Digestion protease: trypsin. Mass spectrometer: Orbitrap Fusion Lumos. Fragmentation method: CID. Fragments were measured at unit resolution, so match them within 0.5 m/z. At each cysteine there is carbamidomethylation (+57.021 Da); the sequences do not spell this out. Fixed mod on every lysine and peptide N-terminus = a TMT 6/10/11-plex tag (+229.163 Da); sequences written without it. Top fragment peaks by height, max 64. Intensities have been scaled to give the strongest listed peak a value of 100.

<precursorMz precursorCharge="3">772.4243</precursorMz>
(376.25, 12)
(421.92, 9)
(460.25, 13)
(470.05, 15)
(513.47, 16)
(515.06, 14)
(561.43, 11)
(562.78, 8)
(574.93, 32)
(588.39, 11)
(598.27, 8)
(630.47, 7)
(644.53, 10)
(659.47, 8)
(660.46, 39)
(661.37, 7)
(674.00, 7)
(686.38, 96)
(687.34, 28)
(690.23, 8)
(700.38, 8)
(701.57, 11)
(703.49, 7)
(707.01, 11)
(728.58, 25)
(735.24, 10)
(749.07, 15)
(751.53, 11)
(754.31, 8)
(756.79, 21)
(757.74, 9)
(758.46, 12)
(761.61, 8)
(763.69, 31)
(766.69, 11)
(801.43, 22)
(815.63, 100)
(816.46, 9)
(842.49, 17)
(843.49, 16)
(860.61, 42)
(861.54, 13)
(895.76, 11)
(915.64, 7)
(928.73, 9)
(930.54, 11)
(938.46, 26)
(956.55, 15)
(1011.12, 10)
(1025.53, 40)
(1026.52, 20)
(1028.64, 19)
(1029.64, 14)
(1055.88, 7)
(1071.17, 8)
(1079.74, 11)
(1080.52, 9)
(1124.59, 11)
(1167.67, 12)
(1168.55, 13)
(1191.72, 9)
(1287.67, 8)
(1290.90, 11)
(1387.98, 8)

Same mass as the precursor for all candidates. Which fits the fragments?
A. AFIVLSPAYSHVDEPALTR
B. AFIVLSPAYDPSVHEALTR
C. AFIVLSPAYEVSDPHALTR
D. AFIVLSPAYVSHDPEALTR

Chosen: D (AFIVLSPAYVSHDPEALTR).

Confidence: 99%
Assignments: y4 = 460.25, y9^2 = 513.47, y14^3 or b8^2 = 515.06, b3 = 561.43, y10^2 = 562.78, y11^2 = 644.53, b4 = 660.46, b4+i = 661.37, y6 = 686.38, y6+i = 687.34, y13^2 = 728.58, b12-H2O^2 = 749.07, precursor-H2O^3 = 766.69, y7 = 801.43, b13^2 = 815.63, b6-H2O = 842.49, b6 = 860.61, b6+i = 861.54, b15^2 = 928.73, y8 = 938.46, y9 = 1025.53, y9+i = 1026.52, b8 = 1028.64, b8+i = 1029.64, b18^2 = 1071.17, y10 = 1124.59, b9 = 1191.72, y11 = 1287.67, b10 = 1290.90